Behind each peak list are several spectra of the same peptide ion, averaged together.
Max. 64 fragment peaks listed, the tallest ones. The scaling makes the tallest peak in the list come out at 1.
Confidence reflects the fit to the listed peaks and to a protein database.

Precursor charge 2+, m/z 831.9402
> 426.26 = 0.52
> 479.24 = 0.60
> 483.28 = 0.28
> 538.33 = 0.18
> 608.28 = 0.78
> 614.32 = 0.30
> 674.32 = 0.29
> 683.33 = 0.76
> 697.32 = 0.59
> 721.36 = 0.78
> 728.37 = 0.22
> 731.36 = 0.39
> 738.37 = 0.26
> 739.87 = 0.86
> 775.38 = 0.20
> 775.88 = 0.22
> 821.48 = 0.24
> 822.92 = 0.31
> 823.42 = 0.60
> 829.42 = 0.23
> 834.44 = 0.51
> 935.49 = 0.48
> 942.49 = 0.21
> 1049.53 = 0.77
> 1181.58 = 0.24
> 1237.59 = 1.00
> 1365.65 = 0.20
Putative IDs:
1. LALQGMNTLLEGSTSK: high, 99%
Modified residues: none
Formula: C70H123N19O25S
Calculated mass: 1661.8658 Da
Matched intensity: 87%
Bonds covered: 11 of 15
From protein: Acetolactate synthase 2, chloroplastic (ALS2, Q41769)
Residues: 385-400
Order not shown by the fragments: G12-K16
Peak assignments:
426.26 b4
479.24 y5
483.28 b5
608.28 y6
614.32 b6
674.32 y13-H2O²⁺
683.33 y13²⁺
721.36 y7
728.37 b7
731.36 y14-NH3²⁺
739.87 y14²⁺
775.38 y15²⁺
775.88 y15²⁺ isotope
822.92 precursor-H2O²⁺
823.42 precursor-NH3²⁺
829.42 b8
834.44 y8
935.49 y9
942.49 b9
1049.53 y10
1237.59 y12
1365.65 y13

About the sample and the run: The biological source of the sample is Zea mays. Dissociation method: CID.